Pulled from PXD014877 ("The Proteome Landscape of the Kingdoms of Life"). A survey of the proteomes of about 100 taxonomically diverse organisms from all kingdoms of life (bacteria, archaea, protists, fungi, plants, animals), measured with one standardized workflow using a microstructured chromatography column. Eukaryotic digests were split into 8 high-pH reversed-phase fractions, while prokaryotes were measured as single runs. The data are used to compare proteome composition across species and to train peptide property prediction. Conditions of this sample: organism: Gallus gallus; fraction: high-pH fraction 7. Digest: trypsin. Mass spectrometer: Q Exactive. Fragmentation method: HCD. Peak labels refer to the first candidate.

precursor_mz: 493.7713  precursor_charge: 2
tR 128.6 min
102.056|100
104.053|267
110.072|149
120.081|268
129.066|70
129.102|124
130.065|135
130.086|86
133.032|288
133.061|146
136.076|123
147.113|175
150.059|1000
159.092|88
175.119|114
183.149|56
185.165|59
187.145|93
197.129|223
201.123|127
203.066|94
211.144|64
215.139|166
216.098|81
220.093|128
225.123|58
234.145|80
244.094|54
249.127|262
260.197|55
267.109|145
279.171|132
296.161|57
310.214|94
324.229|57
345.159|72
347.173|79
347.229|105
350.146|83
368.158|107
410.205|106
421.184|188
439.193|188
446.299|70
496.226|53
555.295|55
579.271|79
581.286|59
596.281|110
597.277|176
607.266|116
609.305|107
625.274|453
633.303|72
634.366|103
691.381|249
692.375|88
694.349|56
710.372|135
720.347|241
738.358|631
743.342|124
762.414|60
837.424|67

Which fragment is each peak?
y(1) 147.113
y(2) 260.197
y(3) 347.229
y(4) 446.299
y(6) 634.366
y(7) 691.381
y(8) 762.414
b(2) 225.123
b(3) 296.161
b(5) 410.205
y(1)-H2O 129.102
y(1)-NH3 130.086
a(2) 197.129
M immonium 104.053

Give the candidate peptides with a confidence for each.
[Gln->pyro-Glu]-QLAGGMVSLK
P(correct): 0.99

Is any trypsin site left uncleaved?
Missed cleavages: none.

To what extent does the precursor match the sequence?
Compared with the calculated m/z (493.7706), the error amounts to +1.4 ppm.